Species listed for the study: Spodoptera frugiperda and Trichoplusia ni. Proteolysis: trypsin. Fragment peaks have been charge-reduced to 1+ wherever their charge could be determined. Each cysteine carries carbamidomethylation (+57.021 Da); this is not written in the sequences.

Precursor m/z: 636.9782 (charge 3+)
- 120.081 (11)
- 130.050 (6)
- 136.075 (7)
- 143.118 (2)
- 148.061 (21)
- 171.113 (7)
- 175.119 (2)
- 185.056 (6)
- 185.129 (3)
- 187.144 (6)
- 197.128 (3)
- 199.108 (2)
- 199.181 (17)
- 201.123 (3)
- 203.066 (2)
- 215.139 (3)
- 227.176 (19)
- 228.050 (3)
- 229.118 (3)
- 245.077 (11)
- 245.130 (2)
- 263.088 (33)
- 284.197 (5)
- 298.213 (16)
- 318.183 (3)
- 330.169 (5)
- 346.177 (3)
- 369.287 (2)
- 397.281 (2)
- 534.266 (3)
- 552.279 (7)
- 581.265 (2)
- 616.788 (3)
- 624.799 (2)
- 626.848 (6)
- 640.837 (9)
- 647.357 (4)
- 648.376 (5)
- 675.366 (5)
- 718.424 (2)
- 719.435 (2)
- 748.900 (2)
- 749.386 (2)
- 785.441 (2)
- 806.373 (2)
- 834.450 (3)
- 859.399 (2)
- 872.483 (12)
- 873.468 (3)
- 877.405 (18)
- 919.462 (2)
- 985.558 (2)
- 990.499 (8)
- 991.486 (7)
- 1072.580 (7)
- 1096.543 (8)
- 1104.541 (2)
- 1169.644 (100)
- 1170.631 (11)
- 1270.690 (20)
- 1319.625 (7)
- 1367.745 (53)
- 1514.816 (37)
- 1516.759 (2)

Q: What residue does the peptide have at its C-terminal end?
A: E, glutamate.

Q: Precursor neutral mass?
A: In daltons, 1907.913, from (m/z − 1.00728) × 3.

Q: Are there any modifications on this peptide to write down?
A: Yes, this peptide has deamidation on N7.

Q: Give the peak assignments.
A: 148.061 [y1+] | 263.088 [y2+] | 919.462 [y17++] | 534.266 [b5+] | 647.357 [b6+] | 877.405 [b8+] | 990.499 [b9+] | 1104.541 [b10+] | 624.799 [b12++] | 1319.625 [b13+] | 130.050 [y1-H2O+] | 245.077 [y2-H2O+] | 859.399 [b8-H2O+] | 330.169 [internal-TID]

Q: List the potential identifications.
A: APHDLIN(+0.98)DINSGALTIDE, 98%

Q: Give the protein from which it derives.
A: Large ribosomal subunit protein uL11 (LOC113505482, A0A7E5WT84, Trichoplusia ni), residues 147 to 164.

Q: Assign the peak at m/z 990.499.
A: m/z 990.499: b9+, the first 9 residues (APHDLINDI), charge 1+.